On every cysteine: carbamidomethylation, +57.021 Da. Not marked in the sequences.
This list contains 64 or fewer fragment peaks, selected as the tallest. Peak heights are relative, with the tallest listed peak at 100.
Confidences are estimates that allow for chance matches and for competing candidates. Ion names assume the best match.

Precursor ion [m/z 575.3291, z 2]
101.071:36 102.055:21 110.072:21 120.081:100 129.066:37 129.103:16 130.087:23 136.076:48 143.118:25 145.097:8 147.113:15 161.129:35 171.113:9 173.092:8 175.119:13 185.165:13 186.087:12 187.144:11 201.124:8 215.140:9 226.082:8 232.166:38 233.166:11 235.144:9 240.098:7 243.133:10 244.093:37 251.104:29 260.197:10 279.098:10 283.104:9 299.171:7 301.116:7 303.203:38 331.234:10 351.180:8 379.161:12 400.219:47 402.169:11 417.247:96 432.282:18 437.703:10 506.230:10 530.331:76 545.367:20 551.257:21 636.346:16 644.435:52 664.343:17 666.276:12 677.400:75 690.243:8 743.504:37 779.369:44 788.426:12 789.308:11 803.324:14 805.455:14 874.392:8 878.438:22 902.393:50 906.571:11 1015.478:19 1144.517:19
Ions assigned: 147.113 y1, 260.197 y2, 331.234 y3, 432.282 y4, 545.367 y5, 644.435 y6, 743.504 y7, 906.571 y8, 129.066 b2, 244.093 b3, 506.230 b5, 129.103 y1-H2O, 130.087 y1-NH3, 226.082 b3-H2O, 101.071 a2, 136.076 imm Y
Peptide call: GADYVVLTALK, probability 0.99
Chemical formula: C53H88N12O16
Calculated monoisotopic mass: 1148.6441 Da
Precursor error: -0.4 ppm
Intensity explained: 26%
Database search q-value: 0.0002
Observed mass: 1148.644 Da
Order not shown by the fragments: G1-A2

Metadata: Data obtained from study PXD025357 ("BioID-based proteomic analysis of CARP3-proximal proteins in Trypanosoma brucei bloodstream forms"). This one is from Trypanosoma brucei. The sample: material: cells; time: bloodstream form. Enzyme: trypsin. The instrument was Q Exactive. Processing: isotope clusters collapsed and converted to charge 1; other peaks left as measured.